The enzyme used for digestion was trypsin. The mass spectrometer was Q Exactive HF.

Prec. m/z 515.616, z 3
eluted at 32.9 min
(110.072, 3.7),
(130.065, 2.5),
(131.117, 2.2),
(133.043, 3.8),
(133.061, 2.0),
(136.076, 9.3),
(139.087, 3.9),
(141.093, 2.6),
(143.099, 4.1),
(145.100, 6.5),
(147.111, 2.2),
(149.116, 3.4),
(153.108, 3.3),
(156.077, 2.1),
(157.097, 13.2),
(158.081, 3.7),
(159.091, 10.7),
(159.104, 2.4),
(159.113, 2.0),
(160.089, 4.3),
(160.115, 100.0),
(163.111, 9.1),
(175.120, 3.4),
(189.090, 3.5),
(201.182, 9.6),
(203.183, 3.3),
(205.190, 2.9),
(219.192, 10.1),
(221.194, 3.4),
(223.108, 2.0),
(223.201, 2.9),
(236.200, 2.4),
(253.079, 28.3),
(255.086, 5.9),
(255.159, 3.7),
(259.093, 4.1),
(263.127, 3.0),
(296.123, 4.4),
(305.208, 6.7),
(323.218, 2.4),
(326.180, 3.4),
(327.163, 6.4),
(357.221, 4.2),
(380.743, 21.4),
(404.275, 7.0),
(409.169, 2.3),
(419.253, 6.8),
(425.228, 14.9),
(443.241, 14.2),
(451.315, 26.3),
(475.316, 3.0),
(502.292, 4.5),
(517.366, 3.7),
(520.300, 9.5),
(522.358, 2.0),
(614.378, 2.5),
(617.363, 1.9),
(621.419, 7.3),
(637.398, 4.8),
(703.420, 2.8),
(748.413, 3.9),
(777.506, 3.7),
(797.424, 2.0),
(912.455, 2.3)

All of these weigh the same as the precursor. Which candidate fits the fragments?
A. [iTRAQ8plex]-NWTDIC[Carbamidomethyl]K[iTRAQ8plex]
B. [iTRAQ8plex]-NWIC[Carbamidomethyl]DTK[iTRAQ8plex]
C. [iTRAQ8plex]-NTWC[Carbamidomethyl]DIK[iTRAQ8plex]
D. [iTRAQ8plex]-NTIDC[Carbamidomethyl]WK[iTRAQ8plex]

Pick D, [iTRAQ8plex]-NTIDC[Carbamidomethyl]WK[iTRAQ8plex].

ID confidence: 0.99
Annotation:
451.32,y1
159.09,immonium W
520.30,b2
419.25,b1
637.40,y2
502.29,b2-H2O
748.41,b4
133.04,immonium C(cam)
912.46,y4
797.42,y3